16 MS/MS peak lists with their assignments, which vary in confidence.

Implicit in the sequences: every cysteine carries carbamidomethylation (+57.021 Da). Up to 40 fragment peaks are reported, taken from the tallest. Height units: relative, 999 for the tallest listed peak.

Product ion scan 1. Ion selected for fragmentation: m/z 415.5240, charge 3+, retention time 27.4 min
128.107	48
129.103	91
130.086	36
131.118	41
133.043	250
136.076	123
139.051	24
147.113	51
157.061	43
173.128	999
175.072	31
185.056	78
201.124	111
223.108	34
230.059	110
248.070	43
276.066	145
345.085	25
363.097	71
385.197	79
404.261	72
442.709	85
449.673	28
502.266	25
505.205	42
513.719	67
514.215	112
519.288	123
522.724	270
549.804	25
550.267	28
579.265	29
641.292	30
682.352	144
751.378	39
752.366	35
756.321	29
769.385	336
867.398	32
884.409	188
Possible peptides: {"SLCDSYDRTK": "almost certain, 99%"}
Ion assignments: {"y1-H2O": 129.103, "y1-NH3": 130.086, "immonium C(cam)": 133.043, "immonium Y": 136.076, "y1": 147.113, "a2": 173.128, "b2": 201.124, "int(CD-CO)": 248.070, "int(CD)": 276.066, "int(CDS-H2O)": 345.085, "int(CDS)": 363.097, "y6²⁺": 385.197, "y3": 404.261, "y7²⁺": 442.709, "y4-NH3": 502.266, "y8-H2O²⁺": 513.719, "y8-NH3²⁺": 514.215, "y4": 519.288, "y8²⁺": 522.724, "y9²⁺": 579.265, "y5": 682.352, "y6-H2O": 751.378, "y6": 769.385, "y7": 884.409}

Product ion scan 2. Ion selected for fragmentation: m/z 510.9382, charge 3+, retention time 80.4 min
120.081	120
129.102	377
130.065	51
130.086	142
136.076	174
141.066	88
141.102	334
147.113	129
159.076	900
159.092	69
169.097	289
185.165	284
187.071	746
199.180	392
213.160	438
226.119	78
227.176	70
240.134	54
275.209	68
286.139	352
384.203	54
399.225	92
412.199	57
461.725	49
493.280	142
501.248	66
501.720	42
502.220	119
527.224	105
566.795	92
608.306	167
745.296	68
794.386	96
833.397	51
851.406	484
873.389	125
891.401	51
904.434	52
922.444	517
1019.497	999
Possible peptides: {"DAVLIPAGWDSMKK": "almost certain, 99%"}
Ion assignments: {"y1-H2O": 129.102, "y1-NH3": 130.086, "int(PA-CO)": 141.102, "y1": 147.113, "a2": 159.076, "immonium W": 159.092, "int(PA)": 169.097, "int(VL-CO)": 185.165, "b2": 187.071, "int(LI-CO)": 199.180, "int(VL)": 213.160, "int(PAG)": 226.119, "int(LI)": 227.176, "y2": 275.209, "b3": 286.139, "b4": 399.225, "int(PAGW)": 412.199, "y8²⁺": 461.725, "y4": 493.280, "y9-H2O²⁺": 501.248, "int(PAGWD)": 527.224, "y10²⁺": 566.795, "y5": 608.306, "y6": 794.386, "y7-H2O": 833.397, "y7": 851.406, "y8-H2O": 904.434, "y8": 922.444, "y9": 1019.497}

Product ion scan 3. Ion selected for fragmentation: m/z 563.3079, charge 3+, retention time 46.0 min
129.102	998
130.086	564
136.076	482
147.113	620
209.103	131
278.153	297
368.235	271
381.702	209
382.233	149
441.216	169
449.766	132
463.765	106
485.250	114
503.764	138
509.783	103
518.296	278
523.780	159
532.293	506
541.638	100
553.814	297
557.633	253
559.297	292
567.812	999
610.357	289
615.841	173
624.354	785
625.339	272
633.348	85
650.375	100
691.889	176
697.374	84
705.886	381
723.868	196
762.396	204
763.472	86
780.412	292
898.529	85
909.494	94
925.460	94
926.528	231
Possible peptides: {"KIDRHLYHALYMK": "almost certain, 99%"}
Ion assignments: {"y1-H2O": 129.102, "y1-NH3": 130.086, "immonium Y": 136.076, "y1": 147.113, "int(HA)": 209.103, "y2": 278.153, "y6²⁺": 381.702, "b6²⁺": 382.233, "y3": 441.216, "b7²⁺": 463.765, "int(LYHA)": 485.250, "b8-NH3²⁺": 523.780, "b8²⁺": 532.293, "precursor-NH3³⁺": 557.633, "b9-NH3²⁺": 559.297, "b9²⁺": 567.812, "b10-NH3²⁺": 615.841, "b10²⁺": 624.354, "y5": 625.339, "b5-NH3": 633.348, "b5": 650.375, "b11-NH3²⁺": 697.374, "b11²⁺": 705.886, "y11²⁺": 723.868, "y6": 762.396, "y12²⁺": 780.412, "a7": 898.529, "b7-NH3": 909.494, "y7": 925.460, "b7": 926.528}

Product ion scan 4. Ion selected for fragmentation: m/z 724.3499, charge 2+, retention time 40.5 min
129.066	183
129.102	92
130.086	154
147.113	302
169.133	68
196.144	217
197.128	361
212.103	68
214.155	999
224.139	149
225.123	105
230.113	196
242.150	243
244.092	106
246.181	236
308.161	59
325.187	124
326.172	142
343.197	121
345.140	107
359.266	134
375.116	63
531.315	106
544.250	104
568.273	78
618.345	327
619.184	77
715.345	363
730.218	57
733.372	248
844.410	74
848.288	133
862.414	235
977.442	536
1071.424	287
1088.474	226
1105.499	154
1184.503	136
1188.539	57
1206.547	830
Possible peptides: {"QITQDEDSGDIVK": "almost certain, 99%"}
Ion assignments: {"y1-H2O": 129.102, "y1-NH3": 130.086, "y1": 147.113, "int(TQ-H2O)": 212.103, "a2": 214.155, "b2-H2O": 224.139, "b2-NH3": 225.123, "int(TQ)": 230.113, "b2": 242.150, "int(QD)": 244.092, "y2": 246.181, "b3-H2O": 325.187, "b3-NH3": 326.172, "b3": 343.197, "int(TQD)": 345.140, "y3": 359.266, "int(DSGD)": 375.116, "y5": 531.315, "y10-H2O²⁺": 544.250, "b5-H2O": 568.273, "y6": 618.345, "precursor-H2O²⁺": 715.345, "y7": 733.372, "y8-H2O": 844.410, "y8": 862.414, "y9": 977.442, "b10-H2O": 1071.424, "y10-NH3": 1088.474, "y10": 1105.499, "b11-H2O": 1184.503, "y11-H2O": 1188.539, "y11": 1206.547}

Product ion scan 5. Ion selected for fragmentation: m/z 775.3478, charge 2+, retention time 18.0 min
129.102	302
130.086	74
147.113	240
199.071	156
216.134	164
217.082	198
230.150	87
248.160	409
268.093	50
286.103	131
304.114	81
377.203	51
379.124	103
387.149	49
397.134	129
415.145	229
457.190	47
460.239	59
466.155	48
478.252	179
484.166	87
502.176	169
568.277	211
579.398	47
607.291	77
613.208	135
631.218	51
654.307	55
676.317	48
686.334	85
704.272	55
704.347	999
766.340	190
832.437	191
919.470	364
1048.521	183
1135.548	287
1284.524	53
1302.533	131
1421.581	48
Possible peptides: {"[-17.0265]-QSSESESKPETETK": "almost certain, 99%"}
Ion assignments: {"y1-H2O": 129.102, "y1-NH3": 130.086, "y1": 147.113, "b2": 199.071, "int(SK)": 216.134, "int(SE)": 217.082, "y2-H2O": 230.150, "y2": 248.160, "b3-H2O": 268.093, "b3": 286.103, "int(SSE)": 304.114, "y3": 377.203, "a4": 387.149, "b4-H2O": 397.134, "b4": 415.145, "int(PETE)": 457.190, "y8²⁺": 460.239, "y4": 478.252, "b5-H2O": 484.166, "b5": 502.176, "y10²⁺": 568.277, "y5": 607.291, "b6-H2O": 613.208, "b6": 631.218, "y12²⁺": 676.317, "y6-H2O": 686.334, "y6": 704.347, "precursor-H2O²⁺": 766.340, "y7": 832.437, "y8": 919.470, "y9": 1048.521, "y10": 1135.548, "b12-H2O": 1284.524, "b12": 1302.533}

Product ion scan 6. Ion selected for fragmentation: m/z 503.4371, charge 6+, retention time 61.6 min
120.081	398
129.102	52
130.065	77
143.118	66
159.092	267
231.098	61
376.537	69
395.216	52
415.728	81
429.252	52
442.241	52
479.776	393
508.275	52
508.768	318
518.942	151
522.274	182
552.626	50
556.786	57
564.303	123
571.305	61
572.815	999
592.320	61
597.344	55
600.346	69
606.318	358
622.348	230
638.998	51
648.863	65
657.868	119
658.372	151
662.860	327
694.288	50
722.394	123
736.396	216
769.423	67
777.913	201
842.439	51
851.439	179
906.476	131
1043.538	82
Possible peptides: {"VIRSPSEHHPALFTEAVWTTRPAREK": "almost certain, 99%"}
Ion assignments: {"immonium F": 120.081, "y1-H2O": 129.102, "immonium W": 159.092, "int(TE)": 231.098, "y7²⁺": 429.252, "b12³⁺": 442.241, "y8²⁺": 479.776, "b9²⁺": 522.274, "y9-NH3²⁺": 564.303, "y9²⁺": 572.815, "y5": 600.346, "b11²⁺": 606.318, "y10²⁺": 622.348, "y11-H2O²⁺": 648.863, "y11²⁺": 657.868, "y11²⁺ 13C": 658.372, "b12²⁺": 662.860, "y12²⁺": 722.394, "b13²⁺": 736.396, "b7": 769.423, "b14-H2O²⁺": 777.913, "b15-H2O²⁺": 842.439, "b15²⁺": 851.439, "b8": 906.476, "b9": 1043.538}

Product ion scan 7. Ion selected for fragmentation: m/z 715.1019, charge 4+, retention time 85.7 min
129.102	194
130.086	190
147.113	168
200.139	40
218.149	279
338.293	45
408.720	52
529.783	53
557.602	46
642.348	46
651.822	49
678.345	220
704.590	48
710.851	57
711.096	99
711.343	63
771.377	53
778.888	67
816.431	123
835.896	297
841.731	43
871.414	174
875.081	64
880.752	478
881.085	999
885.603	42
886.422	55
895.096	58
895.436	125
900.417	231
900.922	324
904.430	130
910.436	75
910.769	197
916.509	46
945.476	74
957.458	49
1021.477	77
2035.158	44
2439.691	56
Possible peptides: {"NVTRWERAVQDAEDELEGGRQAEAK": "highly likely, 90%"}
Ion assignments: {"y1-H2O": 129.102, "y1-NH3": 130.086, "y1": 147.113, "y2-H2O": 200.139, "y2": 218.149, "y8²⁺": 408.720, "y10²⁺": 529.783, "b14³⁺": 557.602, "y12²⁺": 651.822, "b11²⁺": 678.345, "precursor-NH3⁴⁺": 710.851, "precursor-NH3⁴⁺ 13C": 711.096, "precursor-NH3⁴⁺ 13C2": 711.343, "b20³⁺": 771.377, "y8": 816.431, "b14²⁺": 835.896, "b23³⁺": 880.752, "b23³⁺ 13C": 881.085, "b15²⁺": 900.417, "b15²⁺ 13C": 900.922, "b24³⁺": 904.430, "y9": 945.476, "b17²⁺": 1021.477}

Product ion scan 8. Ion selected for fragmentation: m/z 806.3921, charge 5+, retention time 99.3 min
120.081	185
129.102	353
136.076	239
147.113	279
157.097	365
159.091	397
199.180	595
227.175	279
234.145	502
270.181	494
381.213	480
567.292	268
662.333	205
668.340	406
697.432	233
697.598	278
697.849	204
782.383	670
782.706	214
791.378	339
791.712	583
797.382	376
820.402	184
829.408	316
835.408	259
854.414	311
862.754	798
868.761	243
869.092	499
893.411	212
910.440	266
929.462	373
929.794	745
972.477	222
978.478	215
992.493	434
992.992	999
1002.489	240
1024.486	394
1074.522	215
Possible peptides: {"LLEQCQHMERVWGHVFTHTITLSEANQNTWFSK": "highly likely, 90%"}
Ion assignments: {"immonium F": 120.081, "y1-H2O": 129.102, "y1": 147.113, "immonium W": 159.091, "a2": 199.180, "b2": 227.175, "y2": 234.145, "y3": 381.213, "y4": 567.292, "y5": 668.340, "y6": 782.383, "b19³⁺": 797.382, "b21³⁺": 868.761, "b21³⁺ 13C": 869.092, "y7-NH3": 893.411, "y7": 910.440, "b24³⁺": 978.478, "y8": 1024.486}

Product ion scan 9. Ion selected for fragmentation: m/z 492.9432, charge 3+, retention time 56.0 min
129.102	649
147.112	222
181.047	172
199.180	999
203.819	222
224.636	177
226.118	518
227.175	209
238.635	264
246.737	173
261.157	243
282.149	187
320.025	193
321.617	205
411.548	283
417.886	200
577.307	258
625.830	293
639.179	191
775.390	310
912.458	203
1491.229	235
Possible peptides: {"LLPGALHSAINENK": "highly likely, 90%"}
Ion assignments: {"y1-H2O": 129.102, "y1": 147.112, "a2": 199.180, "int(PGA)": 226.118, "b2": 227.175, "y2": 261.157, "y11²⁺": 577.307, "y12²⁺": 625.830, "y7": 775.390, "y8": 912.458}

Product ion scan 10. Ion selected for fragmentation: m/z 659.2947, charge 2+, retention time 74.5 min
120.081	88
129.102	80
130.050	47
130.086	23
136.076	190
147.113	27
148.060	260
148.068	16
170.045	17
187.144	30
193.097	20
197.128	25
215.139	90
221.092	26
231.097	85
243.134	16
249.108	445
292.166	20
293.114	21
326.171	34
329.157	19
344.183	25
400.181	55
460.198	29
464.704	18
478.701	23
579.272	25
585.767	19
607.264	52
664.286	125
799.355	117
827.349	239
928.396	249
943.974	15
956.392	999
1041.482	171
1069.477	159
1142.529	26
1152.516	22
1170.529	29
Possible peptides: {"GRDMFGYEITE": "almost certain, 99%"}
Ion assignments: {"immonium F": 120.081, "y1-H2O": 130.050, "immonium Y": 136.076, "y1": 148.060, "int(IT-CO)": 187.144, "int(GY-CO)": 193.097, "int(IT-H2O)": 197.128, "int(IT)": 215.139, "int(GY)": 221.092, "y2-H2O": 231.097, "int(EI)": 243.134, "y2": 249.108, "int(YE)": 293.114, "b3": 329.157, "y3-H2O": 344.183, "b4": 460.198, "b8²⁺": 478.701, "a5": 579.272, "b10²⁺": 585.767, "b5": 607.264, "b6": 664.286, "a7": 799.355, "b7": 827.349, "a8": 928.396, "b8": 956.392, "a9": 1041.482, "b9": 1069.477, "a10": 1142.529, "b10-H2O": 1152.516, "b10": 1170.529}

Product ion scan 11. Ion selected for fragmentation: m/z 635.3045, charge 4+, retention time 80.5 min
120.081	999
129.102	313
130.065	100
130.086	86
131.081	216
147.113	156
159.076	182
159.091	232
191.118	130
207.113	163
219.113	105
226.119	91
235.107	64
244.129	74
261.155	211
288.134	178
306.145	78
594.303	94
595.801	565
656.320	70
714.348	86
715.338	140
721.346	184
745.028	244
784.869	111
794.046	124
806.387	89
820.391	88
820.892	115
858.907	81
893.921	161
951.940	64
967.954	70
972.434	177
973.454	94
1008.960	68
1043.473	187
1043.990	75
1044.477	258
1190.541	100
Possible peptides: {"ASFAAADQRSDIDIRDPDFWNK": "highly likely, 90%"}
Ion assignments: {"immonium F": 120.081, "y1-H2O": 129.102, "y1-NH3": 130.086, "y2²⁺": 131.081, "y1": 147.113, "b2": 159.076, "immonium W": 159.091, "int(FA-CO)": 191.118, "int(SF-CO)": 207.113, "int(FA)": 219.113, "int(SF)": 235.107, "y2-NH3": 244.129, "y2": 261.155, "b3-H2O": 288.134, "b3": 306.145, "y4": 594.303, "y9²⁺": 595.801, "y18³⁺": 721.346, "y19³⁺": 745.028, "y20³⁺": 794.046, "y6": 806.387}

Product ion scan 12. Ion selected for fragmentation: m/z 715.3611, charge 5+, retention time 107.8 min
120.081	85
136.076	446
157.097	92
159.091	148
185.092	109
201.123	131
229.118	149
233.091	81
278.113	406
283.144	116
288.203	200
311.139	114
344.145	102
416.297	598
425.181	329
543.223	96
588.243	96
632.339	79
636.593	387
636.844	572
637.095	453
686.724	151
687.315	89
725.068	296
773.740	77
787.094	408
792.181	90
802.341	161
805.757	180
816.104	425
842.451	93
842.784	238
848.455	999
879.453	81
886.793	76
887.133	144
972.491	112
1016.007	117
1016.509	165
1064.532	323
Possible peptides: {"YNFYVDLDPSWDCQTRINVLTTRLADLRK": "highly likely, 90%"}
Ion assignments: {"immonium F": 120.081, "immonium Y": 136.076, "int(PS-CO)": 157.097, "immonium W": 159.091, "int(PS)": 185.092, "int(DL-CO)": 201.123, "int(DL)": 229.118, "b2": 278.113, "int(FY-CO)": 283.144, "int(FY)": 311.139, "int(DLD)": 344.145, "y3": 416.297, "b3": 425.181, "b4": 588.243, "y17³⁺": 686.724, "b5": 687.315, "y18³⁺": 725.068, "y19³⁺": 787.094, "b6": 802.341, "y20³⁺": 816.104, "y21³⁺": 848.455, "y22³⁺": 886.793, "y22³⁺ 13C": 887.133}

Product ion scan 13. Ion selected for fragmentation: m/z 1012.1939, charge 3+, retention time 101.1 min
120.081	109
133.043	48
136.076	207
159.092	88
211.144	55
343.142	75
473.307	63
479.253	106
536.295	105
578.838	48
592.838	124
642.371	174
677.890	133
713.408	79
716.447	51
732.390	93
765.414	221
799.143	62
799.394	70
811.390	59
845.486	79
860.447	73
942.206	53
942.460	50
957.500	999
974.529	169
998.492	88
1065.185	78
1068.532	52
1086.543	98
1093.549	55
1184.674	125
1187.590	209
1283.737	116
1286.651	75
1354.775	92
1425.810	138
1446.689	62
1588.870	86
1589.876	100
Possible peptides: {"YLGRLIEEPIVAAYCVTEPGAGSDVAGVK": "almost certain, 99%"}
Ion assignments: {"immonium C(cam)": 133.043, "immonium Y": 136.076, "int(PI)": 211.144, "y5": 473.307, "y11²⁺": 479.253, "b9²⁺": 536.295, "b10²⁺": 592.838, "b11²⁺": 642.371, "b12²⁺": 677.890, "b13²⁺": 713.408, "b6": 716.447, "y8": 732.390, "b7": 845.486, "y10": 860.447, "y11": 957.500, "b8": 974.529, "y12-H2O": 1068.532, "y12": 1086.543, "b10": 1184.674, "y13": 1187.590, "b11": 1283.737, "y14": 1286.651, "b12": 1354.775, "b13": 1425.810, "y15": 1446.689, "b14": 1588.870, "b14 13C": 1589.876}

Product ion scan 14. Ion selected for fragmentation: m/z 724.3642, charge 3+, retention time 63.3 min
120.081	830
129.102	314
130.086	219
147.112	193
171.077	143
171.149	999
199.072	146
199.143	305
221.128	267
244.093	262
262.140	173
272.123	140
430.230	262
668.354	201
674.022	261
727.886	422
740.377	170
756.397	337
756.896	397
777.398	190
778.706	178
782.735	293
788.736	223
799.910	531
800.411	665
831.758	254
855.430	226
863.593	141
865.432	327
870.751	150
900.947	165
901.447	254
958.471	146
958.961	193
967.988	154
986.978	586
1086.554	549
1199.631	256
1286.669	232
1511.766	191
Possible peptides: {"VVGDAMSGPASLGAERPLSGGDK": "almost certain, 99%"}
Ion assignments: {"y1-H2O": 129.102, "y1-NH3": 130.086, "y1": 147.112, "a2": 171.149, "b2": 199.143, "int(GDA)": 244.093, "y2": 262.140, "int(VGD)": 272.123, "y15²⁺": 727.886, "y16²⁺": 756.397, "y16²⁺ 13C": 756.896, "y17²⁺": 799.910, "y17²⁺ 13C": 800.411, "y18²⁺": 865.432, "y19²⁺": 900.947, "y19²⁺ 13C": 901.447, "y20²⁺": 958.471, "y21²⁺": 986.978, "y11": 1086.554, "y12": 1199.631, "y13": 1286.669, "y16": 1511.766}

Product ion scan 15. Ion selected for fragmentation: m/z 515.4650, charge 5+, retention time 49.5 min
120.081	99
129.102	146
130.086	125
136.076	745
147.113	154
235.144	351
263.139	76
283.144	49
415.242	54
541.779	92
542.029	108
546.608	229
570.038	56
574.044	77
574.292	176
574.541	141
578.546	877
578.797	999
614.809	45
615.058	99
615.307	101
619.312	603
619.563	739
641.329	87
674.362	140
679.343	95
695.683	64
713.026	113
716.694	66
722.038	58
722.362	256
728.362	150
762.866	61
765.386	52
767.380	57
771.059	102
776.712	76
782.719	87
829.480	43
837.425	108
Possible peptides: {"VYFARALDLSSHTRARHSDNEK": "about even, 60%"}
Ion assignments: {"immonium F": 120.081, "y1-H2O": 129.102, "y1-NH3": 130.086, "immonium Y": 136.076, "y1": 147.113, "a2": 235.144, "b2": 263.139, "y14³⁺": 546.608, "y19³⁺": 722.038, "y13²⁺": 762.866, "y20³⁺": 771.059}

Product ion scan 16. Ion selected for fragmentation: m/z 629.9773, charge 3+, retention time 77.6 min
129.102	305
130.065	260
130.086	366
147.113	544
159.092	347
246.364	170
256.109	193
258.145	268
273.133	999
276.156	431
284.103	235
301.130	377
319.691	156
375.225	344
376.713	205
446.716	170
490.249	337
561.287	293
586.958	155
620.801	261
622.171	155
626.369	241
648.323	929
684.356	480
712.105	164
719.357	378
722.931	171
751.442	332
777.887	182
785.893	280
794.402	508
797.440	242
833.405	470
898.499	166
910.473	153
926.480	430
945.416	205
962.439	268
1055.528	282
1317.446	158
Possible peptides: {"NWIRNIEENASADVEK": "almost certain, 99%"}
Ion assignments: {"y1-H2O": 129.102, "y1-NH3": 130.086, "y1": 147.113, "immonium W": 159.092, "y2-H2O": 258.145, "a2": 273.133, "y2": 276.156, "b2-NH3": 284.103, "b2": 301.130, "y3": 375.225, "y4": 490.249, "y5": 561.287, "b10²⁺": 620.801, "y6": 648.323, "b5": 684.356, "y7": 719.357, "y14-NH3²⁺": 785.893, "y14²⁺": 794.402, "b6": 797.440, "y8": 833.405, "b7": 926.480, "y9-NH3": 945.416, "y9": 962.439, "b8": 1055.528}

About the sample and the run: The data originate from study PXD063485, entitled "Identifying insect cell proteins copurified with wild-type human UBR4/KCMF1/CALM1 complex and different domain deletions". The sample was prepared from Trichoplusia ni. The sample: strain: High Five cells; material: purified recombinant human UBR4/KCMF1/CALM1 complex with copurified insect proteins; extract: HisTrap affinity and size-exclusion purification. Digest: trypsin. The fragmentation method was HCD, and the measurements were made on Orbitrap Exploris 480.